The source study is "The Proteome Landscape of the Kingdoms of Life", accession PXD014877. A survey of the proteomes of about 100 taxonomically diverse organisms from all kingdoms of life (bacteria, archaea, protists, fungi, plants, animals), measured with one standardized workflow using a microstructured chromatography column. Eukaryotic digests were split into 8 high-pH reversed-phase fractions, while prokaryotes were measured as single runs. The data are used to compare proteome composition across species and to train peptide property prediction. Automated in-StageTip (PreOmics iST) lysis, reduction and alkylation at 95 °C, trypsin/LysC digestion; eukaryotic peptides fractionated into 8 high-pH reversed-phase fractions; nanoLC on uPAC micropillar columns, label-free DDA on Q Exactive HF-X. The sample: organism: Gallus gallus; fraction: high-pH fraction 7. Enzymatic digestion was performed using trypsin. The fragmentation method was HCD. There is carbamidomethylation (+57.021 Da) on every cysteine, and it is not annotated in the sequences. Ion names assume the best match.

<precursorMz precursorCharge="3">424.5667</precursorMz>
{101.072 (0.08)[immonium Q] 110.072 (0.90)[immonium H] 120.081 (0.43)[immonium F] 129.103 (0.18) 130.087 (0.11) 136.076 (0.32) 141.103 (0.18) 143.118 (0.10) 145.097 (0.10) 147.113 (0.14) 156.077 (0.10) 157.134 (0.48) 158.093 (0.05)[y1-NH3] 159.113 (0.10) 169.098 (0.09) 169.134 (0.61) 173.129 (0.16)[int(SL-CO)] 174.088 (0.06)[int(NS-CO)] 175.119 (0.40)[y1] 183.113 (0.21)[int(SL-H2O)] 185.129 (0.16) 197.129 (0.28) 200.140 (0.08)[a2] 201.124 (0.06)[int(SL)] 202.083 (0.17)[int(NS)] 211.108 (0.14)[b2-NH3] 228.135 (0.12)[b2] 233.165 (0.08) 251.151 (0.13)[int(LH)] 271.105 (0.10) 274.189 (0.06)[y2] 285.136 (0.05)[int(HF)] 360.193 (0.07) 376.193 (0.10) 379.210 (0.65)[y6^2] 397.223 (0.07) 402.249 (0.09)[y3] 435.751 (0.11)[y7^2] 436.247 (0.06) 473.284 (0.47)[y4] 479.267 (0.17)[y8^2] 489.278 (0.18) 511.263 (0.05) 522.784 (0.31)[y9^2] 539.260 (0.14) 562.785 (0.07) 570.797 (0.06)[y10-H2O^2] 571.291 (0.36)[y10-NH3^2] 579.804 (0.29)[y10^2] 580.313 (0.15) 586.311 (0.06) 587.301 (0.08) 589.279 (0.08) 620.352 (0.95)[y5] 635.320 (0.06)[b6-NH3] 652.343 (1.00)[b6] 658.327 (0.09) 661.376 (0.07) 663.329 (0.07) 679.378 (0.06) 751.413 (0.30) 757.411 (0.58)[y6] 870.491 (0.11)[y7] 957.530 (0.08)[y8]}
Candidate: LNSSLHFAQVR
Probability: 0.99
Runners-up: none close
Modified residues: none
Formula: C56H90N18O16
Calculated monoisotopic mass: 1270.6782 Da
Matched intensity: 63%
Bonds covered: 10 of 10
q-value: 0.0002
Source protein: N-alpha-acetyltransferase 25, NatB auxiliary subunit (NAA25, A0A1D5P768)
Position in protein: 603-613
Precursor neutral mass: 1270.678 Da